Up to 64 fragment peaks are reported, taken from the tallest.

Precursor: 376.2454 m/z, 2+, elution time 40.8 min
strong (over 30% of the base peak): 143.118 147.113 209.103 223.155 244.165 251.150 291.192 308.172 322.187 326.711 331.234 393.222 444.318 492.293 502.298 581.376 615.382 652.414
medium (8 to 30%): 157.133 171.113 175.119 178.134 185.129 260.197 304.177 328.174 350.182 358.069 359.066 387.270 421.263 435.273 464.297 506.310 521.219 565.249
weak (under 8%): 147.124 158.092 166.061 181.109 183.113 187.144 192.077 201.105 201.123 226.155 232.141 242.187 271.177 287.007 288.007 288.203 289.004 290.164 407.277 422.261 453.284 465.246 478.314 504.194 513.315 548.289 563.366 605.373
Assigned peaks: 147.113 y1 | 260.197 y2 | 331.234 y3 | 444.318 y4 | 581.376 y5 | 291.192 y5++ | 652.414 y6 | 326.711 y6++ | 171.113 b2 | 308.172 b3 | 492.293 b5 | 605.373 b6 | 242.187 y2-H2O | 290.164 b3-H2O | 143.118 a2 | 464.297 a5 | 157.133 int LA-CO | 181.109 int AH-CO | 185.129 int LA | 209.103 int AH | 223.155 int HL-CO | 251.150 int HL | 322.187 int AHL | 393.222 int AHLA | 435.273 int HLAL
First choice: VAHLALK [0.99]
Molecular formula: C35H62N10O8 | Mass error: +1.4 ppm | Bonds covered: 6 of 6 | Observed mass: 750.476 Da

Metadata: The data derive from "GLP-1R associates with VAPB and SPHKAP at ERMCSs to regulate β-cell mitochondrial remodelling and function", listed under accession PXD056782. Biological source: Rattus norvegicus. Sample details: material: beta cell line (insulinoma cells); extract: anti-FLAG co-immunoprecipitate, on-bead tryptic digest. The digesting enzyme was trypsin. Run on Q Exactive, fragmented with HCD.